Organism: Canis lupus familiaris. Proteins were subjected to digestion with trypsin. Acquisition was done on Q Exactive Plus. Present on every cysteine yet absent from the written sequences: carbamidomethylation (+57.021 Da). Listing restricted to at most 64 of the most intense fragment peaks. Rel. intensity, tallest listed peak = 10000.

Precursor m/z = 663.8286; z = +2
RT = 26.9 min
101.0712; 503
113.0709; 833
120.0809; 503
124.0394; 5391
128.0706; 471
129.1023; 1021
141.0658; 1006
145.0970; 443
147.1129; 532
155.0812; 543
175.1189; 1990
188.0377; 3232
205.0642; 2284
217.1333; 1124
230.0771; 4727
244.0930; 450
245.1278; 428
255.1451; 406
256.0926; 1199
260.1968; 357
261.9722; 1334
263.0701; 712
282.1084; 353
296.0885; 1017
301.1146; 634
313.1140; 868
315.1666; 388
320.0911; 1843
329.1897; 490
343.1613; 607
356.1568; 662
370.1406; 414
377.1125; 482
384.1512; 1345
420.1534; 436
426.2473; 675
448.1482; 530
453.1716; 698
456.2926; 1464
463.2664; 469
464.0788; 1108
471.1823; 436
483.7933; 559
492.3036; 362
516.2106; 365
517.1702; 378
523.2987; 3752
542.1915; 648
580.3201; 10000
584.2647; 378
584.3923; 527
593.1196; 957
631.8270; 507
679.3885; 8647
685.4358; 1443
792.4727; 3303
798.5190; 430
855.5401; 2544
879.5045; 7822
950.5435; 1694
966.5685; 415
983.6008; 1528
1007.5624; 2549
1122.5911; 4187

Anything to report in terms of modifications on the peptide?
Yes. Modification(s): oxidation on M2.

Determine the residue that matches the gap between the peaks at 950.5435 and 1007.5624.
The interval measures 57.0189 and matches glycine (G), residue mass 57.0215.

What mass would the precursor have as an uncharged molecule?
Taking the proton mass 1.00728 off the m/z and then multiplying by 2 gives 1325.643 Da.

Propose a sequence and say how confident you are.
{"GM(ox)DGASIVGPPGPR": "99%"}

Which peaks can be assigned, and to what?
ion	m/z
b2-CH4SO	141.0658
internal GP	155.0812
y1	175.1189
b2	205.0642
internal DGA	244.0930
y2-NH3	255.1451
b3-CH4SO	256.0926
internal M(ox)D	263.0701
b4-CH4SO	313.1140
b3	320.0911
y3	329.1897
b4	377.1125
b5-CH4SO	384.1512
a5	420.1534
y4	426.2473
b5	448.1482
b6-CH4SO	471.1823
b6-H2O	517.1702
y5	523.2987
y6	580.3201
b7-CH4SO	584.2647
parent-CH4SO++	631.8270
y7	679.3885
y8	792.4727
y9	879.5045
y10	950.5435
y11	1007.5624
y12	1122.5911

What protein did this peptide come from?
Collagen alpha-1(XV) chain (TGFBR1, A0A8C0T3P2), residues 871 to 884; it is shared, with other genes numbering 1.

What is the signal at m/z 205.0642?
The ion b2 gives the peak at m/z 205.0642; it corresponds to the first 2 residues (GM), charge 1+.

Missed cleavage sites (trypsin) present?
It has none.

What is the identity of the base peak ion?
m/z 580.3201 is y6: the last 6 residues (GPPGPR), charge 1+.